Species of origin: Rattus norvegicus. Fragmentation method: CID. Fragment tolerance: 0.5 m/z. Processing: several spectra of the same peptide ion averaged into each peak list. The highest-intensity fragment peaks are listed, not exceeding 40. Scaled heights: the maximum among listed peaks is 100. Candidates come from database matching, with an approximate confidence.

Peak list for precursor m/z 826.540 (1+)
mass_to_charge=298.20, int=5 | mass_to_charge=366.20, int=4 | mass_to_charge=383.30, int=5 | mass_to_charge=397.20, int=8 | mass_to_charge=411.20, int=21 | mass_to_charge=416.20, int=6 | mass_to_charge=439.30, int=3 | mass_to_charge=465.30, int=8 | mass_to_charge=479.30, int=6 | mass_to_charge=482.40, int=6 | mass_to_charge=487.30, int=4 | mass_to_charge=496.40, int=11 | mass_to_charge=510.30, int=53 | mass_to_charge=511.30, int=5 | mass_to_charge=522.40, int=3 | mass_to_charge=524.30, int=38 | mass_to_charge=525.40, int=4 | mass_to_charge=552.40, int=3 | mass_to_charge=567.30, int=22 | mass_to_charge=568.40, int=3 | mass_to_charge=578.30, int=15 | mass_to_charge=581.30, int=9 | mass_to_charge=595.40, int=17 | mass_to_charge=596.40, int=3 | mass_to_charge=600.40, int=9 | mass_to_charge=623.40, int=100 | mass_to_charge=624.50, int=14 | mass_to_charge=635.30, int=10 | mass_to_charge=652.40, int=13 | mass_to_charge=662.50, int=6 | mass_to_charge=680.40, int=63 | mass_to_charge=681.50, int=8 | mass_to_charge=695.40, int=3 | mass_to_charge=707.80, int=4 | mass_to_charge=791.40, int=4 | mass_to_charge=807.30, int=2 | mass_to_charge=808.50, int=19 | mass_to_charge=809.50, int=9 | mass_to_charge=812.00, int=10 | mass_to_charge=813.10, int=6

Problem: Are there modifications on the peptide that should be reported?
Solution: No, there is none to report.

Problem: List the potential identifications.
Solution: LLLAIVGQ
Confidence in the match: 99%

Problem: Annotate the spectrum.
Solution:
416.20: y4
600.40: y6
411.20: b4
524.30: b5
623.40: b6
680.40: b7
496.40: a5
595.40: a6
652.40: a7
808.50: precursor-H2O
525.40: b5 isotope
624.50: b6 isotope
681.50: b7 isotope

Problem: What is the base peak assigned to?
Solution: The ion at m/z 623.40 is b6, corresponding to the first 6 residues (LLLAIV), charge 1+.